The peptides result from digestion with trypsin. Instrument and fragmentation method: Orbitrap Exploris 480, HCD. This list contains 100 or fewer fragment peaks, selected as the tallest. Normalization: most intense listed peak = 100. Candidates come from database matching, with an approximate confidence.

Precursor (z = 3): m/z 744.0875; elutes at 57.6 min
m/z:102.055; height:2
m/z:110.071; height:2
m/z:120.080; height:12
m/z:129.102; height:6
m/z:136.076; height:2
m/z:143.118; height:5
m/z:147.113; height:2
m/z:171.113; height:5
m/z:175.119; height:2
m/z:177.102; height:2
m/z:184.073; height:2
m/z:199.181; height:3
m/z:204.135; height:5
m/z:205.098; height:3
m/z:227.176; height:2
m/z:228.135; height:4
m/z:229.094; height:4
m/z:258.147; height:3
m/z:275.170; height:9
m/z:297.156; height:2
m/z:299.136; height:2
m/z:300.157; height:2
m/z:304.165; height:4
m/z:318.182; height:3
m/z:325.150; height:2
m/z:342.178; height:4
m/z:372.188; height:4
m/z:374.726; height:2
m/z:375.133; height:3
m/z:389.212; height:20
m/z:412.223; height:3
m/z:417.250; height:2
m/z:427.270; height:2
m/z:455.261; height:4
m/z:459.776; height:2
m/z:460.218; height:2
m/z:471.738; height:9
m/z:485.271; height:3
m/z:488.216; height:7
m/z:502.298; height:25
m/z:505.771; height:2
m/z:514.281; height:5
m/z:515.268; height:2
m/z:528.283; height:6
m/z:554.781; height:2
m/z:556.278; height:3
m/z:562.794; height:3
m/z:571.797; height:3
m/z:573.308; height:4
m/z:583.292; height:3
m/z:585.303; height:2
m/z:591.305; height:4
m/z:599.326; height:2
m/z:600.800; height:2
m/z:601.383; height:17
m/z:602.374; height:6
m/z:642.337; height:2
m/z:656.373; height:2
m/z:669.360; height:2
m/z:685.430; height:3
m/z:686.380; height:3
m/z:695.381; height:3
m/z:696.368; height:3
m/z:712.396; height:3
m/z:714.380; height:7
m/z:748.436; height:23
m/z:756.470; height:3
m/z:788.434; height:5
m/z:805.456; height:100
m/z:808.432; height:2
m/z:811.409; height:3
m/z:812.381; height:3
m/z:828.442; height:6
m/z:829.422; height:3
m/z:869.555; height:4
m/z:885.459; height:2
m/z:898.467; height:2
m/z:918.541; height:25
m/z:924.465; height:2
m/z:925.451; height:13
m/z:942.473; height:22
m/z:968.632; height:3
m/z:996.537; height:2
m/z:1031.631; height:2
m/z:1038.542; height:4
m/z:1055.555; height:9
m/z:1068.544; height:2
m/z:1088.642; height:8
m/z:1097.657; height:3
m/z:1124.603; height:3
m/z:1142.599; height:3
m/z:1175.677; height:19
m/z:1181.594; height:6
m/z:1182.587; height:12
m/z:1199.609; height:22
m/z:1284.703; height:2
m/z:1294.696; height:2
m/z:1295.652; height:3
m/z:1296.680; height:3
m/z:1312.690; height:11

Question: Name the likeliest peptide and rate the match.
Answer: IGEGMLLNNISGLIGFVLNAGK
Match confidence: 0.90

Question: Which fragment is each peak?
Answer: 805.456 y8+, 918.541 y9+, 502.298 y5+, 748.436 y7+, 1199.609 b12+, 942.473 b9+, 389.212 y4+, 1175.677 y12+, 925.451 b9-NH3+, 1182.587 b12-NH3+, 120.080 F immonium, 1312.690 b13+, 1055.555 b10+, 275.170 y3+, 1088.642 y11+, 714.380 b7+, 488.216 b5+, 129.102 y1-H2O+, 1181.594 b12-H2O+, 828.442 b8+, 171.113 b2+, 788.434 y8-NH3+, 143.118 a2+, 204.135 y2+, 372.188 y4-NH3+, 228.135 internal LN, 455.261 internal LLNN, 304.165 internal GFV, 342.178 internal LNN, 229.094 internal NN, 1038.542 b10-NH3+, 583.292 b6-H2O+, 205.098 internal GF, 1295.652 b13-NH3+, 258.147 y3-NH3+, 696.368 b7-H2O+, 199.181 internal LL-CO, 1142.599 b11+, 375.133 internal GEGM, 485.271 y5-NH3+, 811.409 b8-NH3+, 318.182 internal IGF, 1031.631 y10+, 300.157 b3+, 177.102 internal GF-CO, 459.776 y9++, 1294.696 b13-H2O+, 374.726 y7++, 417.250 internal IGFV, 1284.703 a13+, 147.113 y1+, 924.465 b9-H2O+, 102.055 E immonium, 227.176 internal LL

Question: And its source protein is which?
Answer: Sulfatase (Amuc_0953, B2UQQ0), residues 194 to 215.

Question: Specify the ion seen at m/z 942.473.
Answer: Peak m/z 942.473 -> b9+: the first 9 residues (IGEGMLLNN), charge 1+.